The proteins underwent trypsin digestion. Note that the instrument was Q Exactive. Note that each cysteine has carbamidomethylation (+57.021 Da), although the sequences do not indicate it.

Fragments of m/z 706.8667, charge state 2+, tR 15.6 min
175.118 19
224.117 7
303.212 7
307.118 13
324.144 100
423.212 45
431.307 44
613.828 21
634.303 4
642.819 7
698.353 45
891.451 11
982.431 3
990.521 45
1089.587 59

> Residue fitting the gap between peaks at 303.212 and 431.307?
The two peaks differ by 128.095; this matches lysine (K), residue mass 128.095.

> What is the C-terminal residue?
Lysine, i.e. K.

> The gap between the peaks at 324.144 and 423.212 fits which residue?
Measured gap 99.068 versus residue mass 99.068: a match to valine (V).

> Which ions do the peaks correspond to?
- y2, 303.21
- b2, 324.14
- b3, 423.21
- y3, 431.31
- y10(2+), 613.83
- parent-NH3(2+), 698.35
- y7, 891.45
- b8, 982.43
- y8, 990.52
- y9, 1089.59

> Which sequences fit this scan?
WHVVESEDKRK 0.99

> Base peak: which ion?
What appears at m/z 324.144 is b2, namely the first 2 residues (WH), charge 1+.

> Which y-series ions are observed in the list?
y2, y3, y7, y8, y9 and y10.

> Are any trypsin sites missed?
The missed-cleavage count is 2, with no cut after K9 and R10.

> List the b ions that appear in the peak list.
b2, b3 and b8.